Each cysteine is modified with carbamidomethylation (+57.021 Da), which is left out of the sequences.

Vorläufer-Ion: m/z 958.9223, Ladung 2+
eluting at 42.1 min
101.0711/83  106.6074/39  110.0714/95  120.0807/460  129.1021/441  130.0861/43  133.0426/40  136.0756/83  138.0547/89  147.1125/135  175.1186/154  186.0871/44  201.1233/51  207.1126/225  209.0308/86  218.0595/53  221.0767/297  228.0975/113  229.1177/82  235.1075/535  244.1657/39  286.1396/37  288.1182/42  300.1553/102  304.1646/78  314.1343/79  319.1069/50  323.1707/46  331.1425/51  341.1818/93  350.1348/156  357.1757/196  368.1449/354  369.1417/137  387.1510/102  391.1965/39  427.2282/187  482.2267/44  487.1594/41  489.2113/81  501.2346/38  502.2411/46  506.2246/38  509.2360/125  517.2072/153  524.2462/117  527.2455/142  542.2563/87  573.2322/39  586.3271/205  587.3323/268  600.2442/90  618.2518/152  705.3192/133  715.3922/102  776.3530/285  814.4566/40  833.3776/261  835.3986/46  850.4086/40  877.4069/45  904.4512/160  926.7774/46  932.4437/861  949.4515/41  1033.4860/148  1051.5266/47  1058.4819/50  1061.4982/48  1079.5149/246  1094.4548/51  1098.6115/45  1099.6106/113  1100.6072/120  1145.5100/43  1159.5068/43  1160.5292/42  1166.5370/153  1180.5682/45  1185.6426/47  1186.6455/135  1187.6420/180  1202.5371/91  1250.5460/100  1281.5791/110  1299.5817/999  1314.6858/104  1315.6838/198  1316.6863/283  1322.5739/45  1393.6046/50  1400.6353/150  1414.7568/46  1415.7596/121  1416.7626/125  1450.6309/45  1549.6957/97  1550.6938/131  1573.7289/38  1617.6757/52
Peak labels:
1299.5817	y13
120.0807	immonium F
368.1449	y3
221.0767	y2
357.1757	b4
427.2282	internal-PGSGK
350.1348	y3-H2O
517.2072	b5
618.2518	b6
1400.6353	y14
1550.6938	b16 M+1
1281.5791	y13-H2O
300.1553	b3
1549.6957	b16
1202.5371	y12
600.2442	b6-H2O
542.2563	internal-PGSGKD
136.0756	immonium Y
489.2113	a5
304.1646	internal-GVF
1617.6757	y16
331.1425	internal-IGC
319.1069	internal-GCT
1058.4819	y10
1393.6046	b14
1322.5739	b13
1450.6309	b15
1145.5100	y11
1159.5068	b12
133.0426	immonium C(cam)
391.1965	internal-YAGV
506.2246	y5-H2O
501.2346	y9++
286.1396	internal-DIG
Peptide call: ADIGCTPGSGKDYAGVFSD
Conf.: firm
Modifications: only the fixed ones | Elemental formula: C81H121N21O31S | Calculated monoisotopic mass: 1915.8258 Da | Mass error: +2.2 ppm | Backbone bonds with an ion: 14 of 18 | Protein's organism: Homo sapiens | Measured neutral mass: 1915.830 Da | Cleavage: one end was not made by the enzyme

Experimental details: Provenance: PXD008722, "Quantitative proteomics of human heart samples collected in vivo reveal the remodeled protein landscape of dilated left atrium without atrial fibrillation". Organism of origin: Homo sapiens. Experimental condition: material: right atrium biopsy; clinical group: mitral valve regurgitation; fraction: 1. The protein sample was treated with trypsin for digestion. The instrument was Q Exactive, and the fragmentation method was HCD.